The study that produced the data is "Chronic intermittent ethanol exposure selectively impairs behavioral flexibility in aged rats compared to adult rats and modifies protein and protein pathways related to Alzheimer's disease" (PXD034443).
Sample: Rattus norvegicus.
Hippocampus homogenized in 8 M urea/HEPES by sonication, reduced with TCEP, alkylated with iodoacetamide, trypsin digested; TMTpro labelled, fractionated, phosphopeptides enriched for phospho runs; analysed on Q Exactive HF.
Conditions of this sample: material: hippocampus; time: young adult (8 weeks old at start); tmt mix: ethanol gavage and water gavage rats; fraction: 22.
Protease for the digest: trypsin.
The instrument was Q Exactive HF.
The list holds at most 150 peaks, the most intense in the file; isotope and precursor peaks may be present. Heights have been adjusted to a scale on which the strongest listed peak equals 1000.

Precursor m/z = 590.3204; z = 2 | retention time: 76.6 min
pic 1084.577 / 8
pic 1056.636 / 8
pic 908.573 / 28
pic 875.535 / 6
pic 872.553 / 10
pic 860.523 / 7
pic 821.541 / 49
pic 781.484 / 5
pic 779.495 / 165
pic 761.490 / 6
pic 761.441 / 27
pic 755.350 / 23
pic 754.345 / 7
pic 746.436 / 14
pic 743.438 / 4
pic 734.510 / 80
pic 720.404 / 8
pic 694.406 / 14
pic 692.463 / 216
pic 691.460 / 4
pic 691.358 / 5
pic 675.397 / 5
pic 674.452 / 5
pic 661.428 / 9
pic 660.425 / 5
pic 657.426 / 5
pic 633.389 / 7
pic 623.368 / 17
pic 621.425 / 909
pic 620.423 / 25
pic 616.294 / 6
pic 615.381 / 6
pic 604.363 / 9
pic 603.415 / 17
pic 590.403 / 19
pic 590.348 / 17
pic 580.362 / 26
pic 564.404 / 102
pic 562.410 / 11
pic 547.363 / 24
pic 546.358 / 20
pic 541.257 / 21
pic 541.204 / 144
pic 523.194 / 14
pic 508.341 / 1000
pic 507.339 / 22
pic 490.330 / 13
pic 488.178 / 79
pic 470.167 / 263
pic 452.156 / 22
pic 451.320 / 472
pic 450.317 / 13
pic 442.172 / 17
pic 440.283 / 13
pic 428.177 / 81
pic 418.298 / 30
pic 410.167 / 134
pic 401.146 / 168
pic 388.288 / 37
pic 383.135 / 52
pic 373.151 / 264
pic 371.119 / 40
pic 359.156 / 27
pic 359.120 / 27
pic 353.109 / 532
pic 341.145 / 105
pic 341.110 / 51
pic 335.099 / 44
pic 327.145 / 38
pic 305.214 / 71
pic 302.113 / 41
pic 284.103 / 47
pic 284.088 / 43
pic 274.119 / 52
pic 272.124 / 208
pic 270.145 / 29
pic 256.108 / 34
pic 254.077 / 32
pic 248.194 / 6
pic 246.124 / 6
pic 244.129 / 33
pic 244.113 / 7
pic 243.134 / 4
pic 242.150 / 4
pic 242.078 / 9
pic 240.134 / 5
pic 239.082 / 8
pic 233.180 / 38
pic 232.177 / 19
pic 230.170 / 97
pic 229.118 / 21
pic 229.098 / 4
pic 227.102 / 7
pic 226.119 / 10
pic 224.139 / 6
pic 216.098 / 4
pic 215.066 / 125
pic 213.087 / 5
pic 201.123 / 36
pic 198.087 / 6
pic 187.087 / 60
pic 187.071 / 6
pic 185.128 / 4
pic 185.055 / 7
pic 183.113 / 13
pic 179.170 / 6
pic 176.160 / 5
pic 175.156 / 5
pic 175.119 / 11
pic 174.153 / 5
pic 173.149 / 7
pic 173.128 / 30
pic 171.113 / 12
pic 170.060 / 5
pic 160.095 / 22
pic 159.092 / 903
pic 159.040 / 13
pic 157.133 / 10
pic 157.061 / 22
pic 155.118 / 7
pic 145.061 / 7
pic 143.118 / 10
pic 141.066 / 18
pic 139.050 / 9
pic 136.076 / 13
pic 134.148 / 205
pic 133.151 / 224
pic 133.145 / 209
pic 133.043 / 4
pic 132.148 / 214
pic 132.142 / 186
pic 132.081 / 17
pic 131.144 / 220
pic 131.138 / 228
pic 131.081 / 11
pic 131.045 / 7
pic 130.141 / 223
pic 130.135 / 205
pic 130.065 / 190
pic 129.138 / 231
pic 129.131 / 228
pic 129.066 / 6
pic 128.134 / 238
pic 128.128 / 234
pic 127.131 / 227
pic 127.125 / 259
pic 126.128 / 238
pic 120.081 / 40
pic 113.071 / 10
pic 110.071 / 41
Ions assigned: y1 +K(+304.21) 451.320, y2 +G 508.341, y3 +L 621.425, y4 +A 692.463, y5 +S 779.495, b2 +(+42.01)-GD 215.066, b3 +W 401.146, b4 +S 488.178, y2-H2O 490.330, y3-H2O 603.415, y4-H2O 674.452, y5-H2O 761.490, b3-H2O 383.135, b4-H2O 470.167, b5-H2O 541.204, a2 187.071, a3 373.151, internal-LG-CO 143.118, internal-AL-CO 157.133, internal-LG 171.113, internal-AL 185.128, internal-ALG 242.150, internal-WS-CO 246.124, internal-WS-H2O 256.108, internal-WS 274.119, internal-DW 302.113, W immonium 159.092, tag ion 305.214, tag reporter 126.128, tag reporter 127.125, tag reporter 127.131, tag reporter 128.128, tag reporter 128.134, tag reporter 129.131, tag reporter 129.138, tag reporter 130.135, tag reporter 130.141, tag reporter 131.138, tag reporter 131.144, tag reporter 132.142, tag reporter 132.148, tag reporter 133.145, tag reporter 133.151, tag reporter 134.148, W immonium+i 160.095
Proposed peptide: (+42.01)-GDWSALGK(+304.21)
Chance of being right: 99%
Theoretical neutral mass: 1178.6256 Da
Precursor mass error: +0.5 ppm
Matched intensity: 73%
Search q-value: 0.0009
Neutral mass: 1178.626 Da